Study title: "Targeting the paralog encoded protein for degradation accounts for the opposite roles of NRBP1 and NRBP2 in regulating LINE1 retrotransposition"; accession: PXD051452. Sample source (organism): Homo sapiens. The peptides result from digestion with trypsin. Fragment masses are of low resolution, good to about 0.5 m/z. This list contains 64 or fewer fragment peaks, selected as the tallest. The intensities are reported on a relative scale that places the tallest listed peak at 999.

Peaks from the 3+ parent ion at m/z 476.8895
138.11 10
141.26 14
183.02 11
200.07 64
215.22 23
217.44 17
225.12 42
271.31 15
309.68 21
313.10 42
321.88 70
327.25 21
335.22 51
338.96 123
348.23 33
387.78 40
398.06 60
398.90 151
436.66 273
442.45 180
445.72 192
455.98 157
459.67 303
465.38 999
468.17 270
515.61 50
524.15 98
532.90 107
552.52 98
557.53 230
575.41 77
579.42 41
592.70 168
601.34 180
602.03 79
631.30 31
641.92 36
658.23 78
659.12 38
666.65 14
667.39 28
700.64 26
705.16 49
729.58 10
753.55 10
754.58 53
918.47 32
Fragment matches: 579.42 [y5+]; 532.90 [y10++]; 601.34 [y11++]; 338.96 [b6++]; 641.92 [b12++]; 436.66 [y8-H2O++]; 348.23 [b3-NH3+]; 575.41 [b11-H2O++]; 200.07 [a2+]; 524.15 [y10-H2O++ or y10-NH3++]; 592.70 [y11-H2O++ or y11-NH3++]
First choice: NLHSSHSSGLM[+15.9949]DK
Estimated confidence: confident, 99%
Competing matches: none
Elemental formula: C57H93N19O22S
Monoisotopic mass: 1427.6463 Da
Mass error: +0.2 ppm
Cleavages seen: 5 of 12
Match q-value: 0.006
Protein: Kinesin-like protein KIF14 (KIF14, Q15058)
Protein positions: 1213-1225
Observed mass: 1427.647 Da